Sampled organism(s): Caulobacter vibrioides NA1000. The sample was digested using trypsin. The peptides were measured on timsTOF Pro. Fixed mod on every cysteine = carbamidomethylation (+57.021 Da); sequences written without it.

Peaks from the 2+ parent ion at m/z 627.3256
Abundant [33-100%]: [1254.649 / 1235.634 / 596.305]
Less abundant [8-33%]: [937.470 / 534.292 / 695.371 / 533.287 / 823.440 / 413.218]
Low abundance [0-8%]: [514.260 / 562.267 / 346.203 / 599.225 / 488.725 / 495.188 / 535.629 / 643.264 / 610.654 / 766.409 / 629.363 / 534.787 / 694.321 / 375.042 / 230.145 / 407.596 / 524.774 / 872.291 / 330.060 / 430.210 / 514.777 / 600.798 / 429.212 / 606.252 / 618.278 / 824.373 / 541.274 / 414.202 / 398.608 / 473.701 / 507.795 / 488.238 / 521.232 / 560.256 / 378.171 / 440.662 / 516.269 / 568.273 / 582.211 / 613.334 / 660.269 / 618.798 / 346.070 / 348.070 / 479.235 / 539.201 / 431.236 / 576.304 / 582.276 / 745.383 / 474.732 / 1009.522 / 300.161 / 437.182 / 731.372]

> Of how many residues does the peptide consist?
It has 12 residues.

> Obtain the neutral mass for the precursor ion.
Using (m/z − 1.00728) × 2, the mass is 1252.637 Da.

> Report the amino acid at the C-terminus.
K = lysine.

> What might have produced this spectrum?
STKNGAVSYQAK, very high, 99%

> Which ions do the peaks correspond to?
m/z 346.203: y3
m/z 596.305: y5
m/z 695.371: y6
m/z 766.409: y7
m/z 823.440: y8
m/z 937.470: y9
m/z 533.287: y10^2
m/z 488.238: b5
m/z 745.383: b8
m/z 524.774: y10-17^2
m/z 300.161: b3-17
m/z 413.218: b4-18
m/z 414.202: b4-17
m/z 541.274: b6-18

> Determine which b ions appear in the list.
b5 and b8.

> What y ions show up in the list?
y3, y5, y6, y7, y8, y9 and y10.

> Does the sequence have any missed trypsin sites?
n = 1; after K3.